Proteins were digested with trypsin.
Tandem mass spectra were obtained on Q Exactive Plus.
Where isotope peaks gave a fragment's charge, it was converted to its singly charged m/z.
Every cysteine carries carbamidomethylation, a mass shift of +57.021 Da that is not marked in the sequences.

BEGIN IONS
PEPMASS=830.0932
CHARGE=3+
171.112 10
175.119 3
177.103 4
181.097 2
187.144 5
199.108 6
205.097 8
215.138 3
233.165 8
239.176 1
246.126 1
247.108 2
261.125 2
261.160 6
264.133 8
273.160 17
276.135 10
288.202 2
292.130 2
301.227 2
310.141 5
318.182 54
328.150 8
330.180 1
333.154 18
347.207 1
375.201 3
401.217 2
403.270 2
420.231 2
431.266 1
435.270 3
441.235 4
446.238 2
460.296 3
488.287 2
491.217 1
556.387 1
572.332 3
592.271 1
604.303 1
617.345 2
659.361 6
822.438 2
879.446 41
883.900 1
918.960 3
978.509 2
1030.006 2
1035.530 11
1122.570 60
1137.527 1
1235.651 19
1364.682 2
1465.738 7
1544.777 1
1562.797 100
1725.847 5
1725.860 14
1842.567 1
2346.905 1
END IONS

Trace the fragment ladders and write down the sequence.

The 3+ precursor at m/z 830.0932 corresponds to a neutral mass of 2487.258 Da.

Series: y; read from: C-terminus; start: water plus a proton (19.018):
y1 175.119: +156.101 = R
y2 288.202: +113.083 = L/I
y3 435.270: +147.068 = F
y4 572.332: +137.062 = H
y5 659.361: +87.029 = S
y6 822.438: +163.077 = Y
y7 879.446: +57.008 = G
y8 978.509: +99.063 = V
y9 1035.530: +57.021 = G
y10 1122.570: +87.040 = S
y11 1235.651: +113.081 = L/I
y12 1364.682: +129.031 = E
y13 1465.738: +101.056 = T
y14 1562.797: +97.059 = P
y15 1725.860: +163.063 = Y
From the last y ion to the whole peptide (MH+): 762.41 = an unassigned stretch

b series, N-terminal end first, starting from the mass of a proton (1.007):
b2 171.112: +170.105 = a gap, perhaps A + V, or G + L/I
b3 318.182: +147.070 = F
b4 431.266: +113.084 = L/I
b5 488.287: +57.021 = G

Between the cleavages of b 488.287 and y 1725.860, by the precursor mass: 275.13 = a gap, perhaps F + Q, or K + M(+15.99)

Reading, N- to C-terminus: [170.105 Da]FLG[275.13 Da]YPTELSGVGYSHFLR (unresolved stretches are given as masses). I and L are not distinguished.

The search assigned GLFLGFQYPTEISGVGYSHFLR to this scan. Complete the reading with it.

Gap 170.105 -> GL (170.106)
Gap 275.13 -> FQ (275.127)
Whole peptide: calculated 2487.259 Da, measured 2487.258.

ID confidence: secure
Ions assigned: y14 = 1562.797 | y10 = 1122.570 | b3 = 318.182 | y7 = 879.446 | y11 = 1235.651 | internal-GFQ = 333.154 | y15 = 1725.860 | y9 = 1035.530 | b2 = 171.112 | internal-FQ = 276.135 | internal-PTE = 328.150 | internal-LF-CO = 233.165 | internal-QY-CO = 264.133 | internal-GF = 205.097 | y13 = 1465.738 | internal-LF = 261.160 | y5 = 659.361 | internal-PT = 199.108 | internal-PTE-H2O = 310.141 | internal-PTEI = 441.235 | internal-GF-CO = 177.103 | y3 = 435.270 | y4 = 572.332 | y1 = 175.119 | y16-NH3++ = 918.960 | internal-QY = 292.130 | y12 = 1364.682 | b5 = 488.287 | y6 = 822.438 | y8 = 978.509 | a4 = 403.270 | y2 = 288.202 | internal-YP = 261.125 | internal-LGFQ = 446.238 | internal-PT-H2O = 181.097 | b6-H2O = 617.345 | y14-H2O = 1544.777 | b4 = 431.266 | y5++ = 330.180